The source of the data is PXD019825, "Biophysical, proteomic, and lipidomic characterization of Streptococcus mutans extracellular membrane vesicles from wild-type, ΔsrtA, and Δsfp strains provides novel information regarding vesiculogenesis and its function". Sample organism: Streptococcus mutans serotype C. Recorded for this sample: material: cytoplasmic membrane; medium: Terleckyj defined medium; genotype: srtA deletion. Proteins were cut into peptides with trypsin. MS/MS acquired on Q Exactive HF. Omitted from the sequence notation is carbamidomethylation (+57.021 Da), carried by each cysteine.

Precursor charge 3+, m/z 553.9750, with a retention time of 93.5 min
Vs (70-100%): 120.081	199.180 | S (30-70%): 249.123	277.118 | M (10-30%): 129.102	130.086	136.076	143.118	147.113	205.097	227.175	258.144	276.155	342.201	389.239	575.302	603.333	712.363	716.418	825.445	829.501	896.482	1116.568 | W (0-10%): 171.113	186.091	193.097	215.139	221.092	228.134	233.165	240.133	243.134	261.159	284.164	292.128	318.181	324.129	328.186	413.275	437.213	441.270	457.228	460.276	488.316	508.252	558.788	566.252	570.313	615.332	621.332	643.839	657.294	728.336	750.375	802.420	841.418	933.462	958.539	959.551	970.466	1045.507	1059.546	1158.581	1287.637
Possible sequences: {"LIFGIGYALHDAIEK": 0.99}
Formula: C79H122N18O21 | Theoretical neutral mass: 1658.9032 Da | Mass error: -0.0 ppm | Intensity explained: 64% | Bond coverage: 13 of 14 | Protein's organism: Streptococcus mutans | Order taken from the database: none
Matched peaks:
147.113: y1
276.155: y2
389.239: y3
460.276: y4
575.302: y5
712.363: y6
825.445: y7
896.482: y8
1059.546: y9
1116.568: y10
558.788: y10^2+
615.332: y11^2+
643.839: y12^2+
227.175: b2
129.102: y1-H2O
130.086: y1-NH3
258.144: y2-H2O
199.180: a2
143.118: GI-CO internal
171.113: GI internal
193.097: GY-CO internal
205.097: FG internal
215.139: IE-CO internal
221.092: GY internal
228.134: GIG internal
233.165: IF-CO internal
243.134: IE internal
261.159: IF internal
292.128: GYA internal
318.181: IFG internal
324.129: HDA internal
437.213: ALHD internal
120.081: F immonium
136.076: Y immonium